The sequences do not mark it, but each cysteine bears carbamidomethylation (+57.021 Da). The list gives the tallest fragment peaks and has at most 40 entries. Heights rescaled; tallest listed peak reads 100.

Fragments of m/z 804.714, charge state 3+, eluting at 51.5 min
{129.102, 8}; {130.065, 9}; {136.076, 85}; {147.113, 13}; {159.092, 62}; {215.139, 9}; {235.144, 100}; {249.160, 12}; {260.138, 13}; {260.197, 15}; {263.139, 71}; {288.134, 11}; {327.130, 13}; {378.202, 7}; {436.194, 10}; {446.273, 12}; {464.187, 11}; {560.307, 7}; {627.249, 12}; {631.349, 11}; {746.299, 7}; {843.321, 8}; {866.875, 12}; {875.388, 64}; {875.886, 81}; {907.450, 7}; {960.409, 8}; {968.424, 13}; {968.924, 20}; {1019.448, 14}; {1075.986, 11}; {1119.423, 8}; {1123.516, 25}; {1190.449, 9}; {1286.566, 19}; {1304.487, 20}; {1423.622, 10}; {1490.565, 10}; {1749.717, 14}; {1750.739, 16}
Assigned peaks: {"147.113": "y1", "260.197": "y2", "446.273": "y3", "560.307": "y4", "631.349": "y5", "907.450": "y7", "1123.516": "y9", "875.388": "y14++", "968.424": "y15++", "263.139": "b2", "129.102": "y1-H2O", "866.875": "y14-NH3++", "235.144": "a2", "215.139": "internal IT", "260.138": "internal TW-CO", "288.134": "internal TW", "378.202": "internal YIT", "464.187": "internal PNDH", "627.249": "internal PNDHY", "136.076": "immonium Y", "159.092": "immonium W", "875.886": "y14++ isotope", "968.924": "y15++ isotope"}
Peptide candidates: {"VYITWPNDHYSEFEANWLK": "fairly high, 90%"}
Backbone bonds with an ion: 10 of 18 | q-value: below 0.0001 | Observed mass: 2411.120 Da | Order not shown by the fragments: V1-Y2, I3-T4, P6-Y10, S11-E12, F13-E14

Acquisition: The sample material stems from Mus musculus. Conditions of this sample: material: liver; extract: carbamyl-lysine peptide immunoenrichment. Peptides were generated by digestion with trypsin. Instrument and fragmentation method: Orbitrap Fusion Lumos, HCD.